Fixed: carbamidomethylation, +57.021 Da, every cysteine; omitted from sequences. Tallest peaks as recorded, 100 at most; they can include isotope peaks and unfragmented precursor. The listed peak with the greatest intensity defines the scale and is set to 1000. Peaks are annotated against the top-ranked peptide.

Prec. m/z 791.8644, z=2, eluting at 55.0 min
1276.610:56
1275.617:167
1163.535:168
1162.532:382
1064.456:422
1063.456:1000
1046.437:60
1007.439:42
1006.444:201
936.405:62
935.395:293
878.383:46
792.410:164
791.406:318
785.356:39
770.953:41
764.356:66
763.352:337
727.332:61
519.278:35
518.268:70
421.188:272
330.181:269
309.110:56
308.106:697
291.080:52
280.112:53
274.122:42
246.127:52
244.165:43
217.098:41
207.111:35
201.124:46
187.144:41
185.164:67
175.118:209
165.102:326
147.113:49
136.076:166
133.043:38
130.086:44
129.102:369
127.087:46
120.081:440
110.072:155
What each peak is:
120.081	imm(F)
133.043	imm(C(cam))
175.118	y1
246.127	int(CL-CO)
274.122	int(CL)
280.112	a2
308.106	b2
309.110	b2 M+1
421.188	b3
518.268	y5
763.352	y7
764.356	y7 M+1
878.383	y8
935.395	y9
936.405	y9 M+1
1006.444	y10
1007.439	y10 M+1
1046.437	y11-NH3
1063.456	y11
1064.456	y11 M+1
1162.532	y12
1163.535	y12 M+1
1275.617	y13
1276.610	y13 M+1
Peptide: FCLVGAGDNMSAANR - 90%
Modifications: only the fixed ones
Formula: C64H103N21O22S2
Calculated monoisotopic mass: 1581.7028 Da
Error: +7.2 ppm
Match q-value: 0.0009
From protein: Uncharacterized protein (DPMN_011168, A0A9D4N017)
Taxon: Dreissena polymorpha
Order not shown by the fragments: F1-C2, N9-M10, S11-N14

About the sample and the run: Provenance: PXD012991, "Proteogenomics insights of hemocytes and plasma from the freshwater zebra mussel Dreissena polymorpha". The sample was taken from Dreissena polymorpha. The digesting enzyme was trypsin. For these measurements the instrument was Q Exactive.